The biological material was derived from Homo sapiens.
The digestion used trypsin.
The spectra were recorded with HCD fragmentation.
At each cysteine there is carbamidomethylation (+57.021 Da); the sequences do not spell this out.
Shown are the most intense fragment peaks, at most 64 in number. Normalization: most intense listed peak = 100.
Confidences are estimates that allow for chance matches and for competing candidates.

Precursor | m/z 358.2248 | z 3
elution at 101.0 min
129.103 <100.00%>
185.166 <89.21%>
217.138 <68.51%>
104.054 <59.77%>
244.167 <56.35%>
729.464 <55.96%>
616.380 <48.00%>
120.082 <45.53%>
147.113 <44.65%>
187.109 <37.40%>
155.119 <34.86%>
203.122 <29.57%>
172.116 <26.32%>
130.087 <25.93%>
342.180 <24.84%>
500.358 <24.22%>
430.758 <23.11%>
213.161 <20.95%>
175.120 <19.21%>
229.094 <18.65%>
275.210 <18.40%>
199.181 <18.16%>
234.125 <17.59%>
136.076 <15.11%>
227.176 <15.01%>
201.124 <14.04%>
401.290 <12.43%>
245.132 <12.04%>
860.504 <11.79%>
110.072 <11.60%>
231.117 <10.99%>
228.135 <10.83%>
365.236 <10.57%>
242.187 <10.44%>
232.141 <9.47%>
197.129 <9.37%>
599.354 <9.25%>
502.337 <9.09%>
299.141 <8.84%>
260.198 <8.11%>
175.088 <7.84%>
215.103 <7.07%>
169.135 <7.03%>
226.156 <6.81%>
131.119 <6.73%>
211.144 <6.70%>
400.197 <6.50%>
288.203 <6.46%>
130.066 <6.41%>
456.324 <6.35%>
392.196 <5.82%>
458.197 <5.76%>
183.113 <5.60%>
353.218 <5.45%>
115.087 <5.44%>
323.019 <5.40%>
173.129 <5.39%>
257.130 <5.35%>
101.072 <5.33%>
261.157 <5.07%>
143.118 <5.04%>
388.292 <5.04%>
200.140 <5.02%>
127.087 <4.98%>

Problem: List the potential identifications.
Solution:
#1 LVMLNNLKK | very high, 99%

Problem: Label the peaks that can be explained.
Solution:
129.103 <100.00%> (y_1-H2O)
185.166 <89.21%> (a_2)
217.138 <68.51%> (unknown)
104.054 <59.77%> (imm. M)
244.167 <56.35%> (unknown)
729.464 <55.96%> (y_6)
616.380 <48.00%> (y_5)
120.082 <45.53%> (unknown)
147.113 <44.65%> (y_1)
187.109 <37.40%> (unknown)
155.119 <34.86%> (unknown)
203.122 <29.57%> (unknown)
172.116 <26.32%> (unknown)
130.087 <25.93%> (y_1-NH3)
342.180 <24.84%> (int. LNN)
500.358 <24.22%> (unknown)
430.758 <23.11%> (y_7++)
213.161 <20.95%> (b_2)
175.120 <19.21%> (unknown)
229.094 <18.65%> (unknown)
275.210 <18.40%> (y_2)
199.181 <18.16%> (unknown)
234.125 <17.59%> (unknown)
136.076 <15.11%> (unknown)
227.176 <15.01%> (unknown)
201.124 <14.04%> (unknown)
401.290 <12.43%> (unknown)
245.132 <12.04%> (unknown)
860.504 <11.79%> (y_7)
110.072 <11.60%> (unknown)
231.117 <10.99%> (unknown)
228.135 <10.83%> (unknown)
365.236 <10.57%> (y_6++)
242.187 <10.44%> (unknown)
232.141 <9.47%> (unknown)
197.129 <9.37%> (unknown)
599.354 <9.25%> (y_5-NH3)
502.337 <9.09%> (y_4)
299.141 <8.84%> (unknown)
260.198 <8.11%> (unknown)
175.088 <7.84%> (unknown)
215.103 <7.07%> (unknown)
169.135 <7.03%> (unknown)
226.156 <6.81%> (unknown)
131.119 <6.73%> (unknown)
211.144 <6.70%> (unknown)
400.197 <6.50%> (unknown)
288.203 <6.46%> (unknown)
130.066 <6.41%> (unknown)
456.324 <6.35%> (unknown)
392.196 <5.82%> (unknown)
458.197 <5.76%> (unknown)
183.113 <5.60%> (unknown)
353.218 <5.45%> (unknown)
115.087 <5.44%> (unknown)
323.019 <5.40%> (unknown)
173.129 <5.39%> (unknown)
257.130 <5.35%> (unknown)
101.072 <5.33%> (unknown)
261.157 <5.07%> (unknown)
143.118 <5.04%> (unknown)
388.292 <5.04%> (y_3)
200.140 <5.02%> (unknown)
127.087 <4.98%> (unknown)

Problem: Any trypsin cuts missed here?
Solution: The chain stayed uncut after K8, which makes 1.

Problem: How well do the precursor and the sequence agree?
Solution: Theoretical m/z = 358.2231, thus error = +4.8 ppm.

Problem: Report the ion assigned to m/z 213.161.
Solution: Ion: b_2. m/z: 213.161. Corresponds to the first 2 residues (LV), charge 1+.